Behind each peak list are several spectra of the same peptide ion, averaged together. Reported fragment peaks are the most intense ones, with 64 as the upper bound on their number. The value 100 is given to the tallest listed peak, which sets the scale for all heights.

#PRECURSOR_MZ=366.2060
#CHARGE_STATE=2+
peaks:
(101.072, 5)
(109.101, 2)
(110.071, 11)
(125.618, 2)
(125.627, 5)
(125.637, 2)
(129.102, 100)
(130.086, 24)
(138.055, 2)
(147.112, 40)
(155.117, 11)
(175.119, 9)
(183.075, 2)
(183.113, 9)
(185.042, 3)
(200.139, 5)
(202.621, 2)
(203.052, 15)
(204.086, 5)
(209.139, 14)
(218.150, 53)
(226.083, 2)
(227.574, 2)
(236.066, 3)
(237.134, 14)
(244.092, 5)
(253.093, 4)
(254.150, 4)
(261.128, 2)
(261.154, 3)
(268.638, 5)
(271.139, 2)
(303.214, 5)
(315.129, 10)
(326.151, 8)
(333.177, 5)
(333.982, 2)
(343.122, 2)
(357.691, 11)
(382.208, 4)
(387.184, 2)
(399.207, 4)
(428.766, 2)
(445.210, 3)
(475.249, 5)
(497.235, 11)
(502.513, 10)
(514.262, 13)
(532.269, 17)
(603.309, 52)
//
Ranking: {"KAAQDAK": "70%", "KAQADAK": "15%"}
Matched peaks (top candidate): 129.102: y1-H2O, 218.150: y2, 603.309: y6, 147.112: y1, 130.086: y1-NH3, 532.269: y5, 514.262: b5, 497.235: b5-NH3, 357.691: parent-NH3²⁺, 315.129: int(AQD), 183.113: b2-NH3, 244.092: int(QD), 200.139: b2, 333.177: y3, 101.072: imm. Q, 254.150: b3-NH3, 382.208: b4-NH3, 271.139: int(AAQ)

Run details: The sample originates from Escherichia coli. Ion dissociation was performed by HCD.